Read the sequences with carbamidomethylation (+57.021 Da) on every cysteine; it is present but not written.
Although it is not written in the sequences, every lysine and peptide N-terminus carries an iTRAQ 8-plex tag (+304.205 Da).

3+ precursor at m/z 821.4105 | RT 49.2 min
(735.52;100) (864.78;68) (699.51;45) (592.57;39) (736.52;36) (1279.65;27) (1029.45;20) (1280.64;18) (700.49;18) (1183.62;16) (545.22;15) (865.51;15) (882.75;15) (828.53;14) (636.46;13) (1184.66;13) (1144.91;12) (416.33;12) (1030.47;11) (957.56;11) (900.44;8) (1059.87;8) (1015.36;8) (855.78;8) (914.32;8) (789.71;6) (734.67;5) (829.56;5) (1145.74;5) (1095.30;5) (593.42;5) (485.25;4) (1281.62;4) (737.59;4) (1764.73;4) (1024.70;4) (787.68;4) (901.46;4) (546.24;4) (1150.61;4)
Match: W(diox)IVP(ox)GGGMEPEEEPSVAAVR (prob. 35%) / W(diox)IVPGGGM(ox)EPEEEPSVAAVR (prob. 5%)
Measured neutral mass: 2461.210 Da
Fragment matches, taking the likeliest candidate: y_4 416.33, y_11^2+ 592.57, b_2 636.46, y_7 699.51, y_7 M+1 700.49, b_3 735.52, b_3 M+1 736.52, y_8 828.53, y_8 M+1 829.56, y_17^2+ 864.78, b_13^2+ 882.75, y_18^2+ 914.32, y_9 957.56, b_17^2+ 1059.87, b_18^2+ 1095.30, b_19^2+ 1144.91, b_8 1150.61, y_11 1183.62, y_11 M+1 1184.66, b_9 1279.65, b_9 M+1 1280.64

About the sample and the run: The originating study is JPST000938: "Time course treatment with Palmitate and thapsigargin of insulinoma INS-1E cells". Organism(s): Rattus rattus. Conditions of this sample: material: INS-1E insulinoma cells; strain: INS-1E. Proteins were digested with trypsin. Which instrument and fragmentation? LTQ Orbitrap Velos and CID. Fragment masses are of low resolution, good to about 0.5 m/z.